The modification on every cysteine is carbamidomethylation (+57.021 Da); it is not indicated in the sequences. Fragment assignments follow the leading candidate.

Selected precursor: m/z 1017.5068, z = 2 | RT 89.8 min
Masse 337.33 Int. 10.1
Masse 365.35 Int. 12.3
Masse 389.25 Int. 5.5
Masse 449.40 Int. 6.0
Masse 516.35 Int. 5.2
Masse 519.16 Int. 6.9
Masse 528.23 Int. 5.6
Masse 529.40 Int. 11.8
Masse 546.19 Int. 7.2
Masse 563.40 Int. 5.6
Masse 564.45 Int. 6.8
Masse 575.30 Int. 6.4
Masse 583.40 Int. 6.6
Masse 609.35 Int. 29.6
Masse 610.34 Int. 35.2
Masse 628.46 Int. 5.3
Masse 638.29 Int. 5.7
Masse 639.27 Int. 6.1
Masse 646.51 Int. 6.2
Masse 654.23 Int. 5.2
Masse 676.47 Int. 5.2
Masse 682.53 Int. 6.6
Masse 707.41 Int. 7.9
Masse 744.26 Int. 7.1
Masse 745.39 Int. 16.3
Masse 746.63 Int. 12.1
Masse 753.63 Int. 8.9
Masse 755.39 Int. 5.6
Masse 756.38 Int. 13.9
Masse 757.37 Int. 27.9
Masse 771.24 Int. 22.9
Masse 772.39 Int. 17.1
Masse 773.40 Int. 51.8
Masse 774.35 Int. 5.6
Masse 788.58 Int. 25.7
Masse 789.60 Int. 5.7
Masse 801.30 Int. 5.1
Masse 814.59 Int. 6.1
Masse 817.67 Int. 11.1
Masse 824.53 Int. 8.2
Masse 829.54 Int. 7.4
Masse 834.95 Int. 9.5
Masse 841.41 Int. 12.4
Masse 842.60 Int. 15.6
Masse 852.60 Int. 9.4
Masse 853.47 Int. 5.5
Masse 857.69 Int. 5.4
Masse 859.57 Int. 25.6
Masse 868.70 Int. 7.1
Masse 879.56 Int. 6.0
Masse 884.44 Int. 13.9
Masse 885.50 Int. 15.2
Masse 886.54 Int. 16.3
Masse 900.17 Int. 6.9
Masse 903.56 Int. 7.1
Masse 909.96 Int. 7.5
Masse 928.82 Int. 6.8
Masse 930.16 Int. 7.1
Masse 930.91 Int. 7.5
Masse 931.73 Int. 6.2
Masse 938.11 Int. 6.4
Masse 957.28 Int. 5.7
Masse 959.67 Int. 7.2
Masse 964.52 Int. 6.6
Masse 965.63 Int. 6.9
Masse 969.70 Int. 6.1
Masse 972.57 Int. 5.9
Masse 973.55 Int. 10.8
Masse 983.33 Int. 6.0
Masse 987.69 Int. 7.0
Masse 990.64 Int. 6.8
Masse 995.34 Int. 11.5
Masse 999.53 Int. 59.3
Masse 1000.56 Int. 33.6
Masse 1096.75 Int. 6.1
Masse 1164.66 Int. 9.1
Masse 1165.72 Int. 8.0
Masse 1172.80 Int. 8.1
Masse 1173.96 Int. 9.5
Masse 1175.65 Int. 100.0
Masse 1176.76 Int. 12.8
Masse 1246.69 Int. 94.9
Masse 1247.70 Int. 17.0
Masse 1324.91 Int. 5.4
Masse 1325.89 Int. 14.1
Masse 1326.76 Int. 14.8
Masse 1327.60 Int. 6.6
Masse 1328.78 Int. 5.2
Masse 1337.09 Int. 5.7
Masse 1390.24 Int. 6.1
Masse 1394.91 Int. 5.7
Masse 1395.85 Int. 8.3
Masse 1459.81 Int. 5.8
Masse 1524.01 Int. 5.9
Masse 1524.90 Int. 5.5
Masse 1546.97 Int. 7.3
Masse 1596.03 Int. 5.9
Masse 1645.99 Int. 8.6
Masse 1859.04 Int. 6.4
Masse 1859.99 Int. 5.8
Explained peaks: [(817.67, "y7"), (964.52, "y8"), (1175.65, "y10"), (1246.69, "y11"), (1459.81, "y13"), (1546.97, "y14"), (575.30, "b5"), (788.58, "b7"), (859.57, "b8"), (841.41, "b8-18"), (842.60, "b8-17"), (1645.99, "y15 or b15"), (789.60, "b7 isotope"), (1176.76, "y10 isotope"), (1247.70, "y11 isotope")]
Top candidate: CLDVSNVAPNFADLELTR
Certainty: 99%
Calculated monoisotopic mass: 2032.9888 Da | Intensity explained: 29% | Bonds covered: 6 of 17 | Protein match: Uncharacterized protein (MXAN_1365, Q1DCK1) | Residues: 1250-1267 | Taxon: Myxococcus xanthus

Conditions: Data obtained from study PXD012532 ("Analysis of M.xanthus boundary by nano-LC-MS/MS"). This one is from Myxococcus xanthus DK 1622. Sample details: strain: DK1622; material: colony cells from interaction zone; medium: CTT agar (1.5%); pairing: wild type with wild type (non-boundary); genotype: wild type. Cleaved with trypsin. MS instrument: LTQ Orbitrap Velos | fragmentation: CID. Low-resolution MS/MS; allow 0.5 m/z on fragment masses.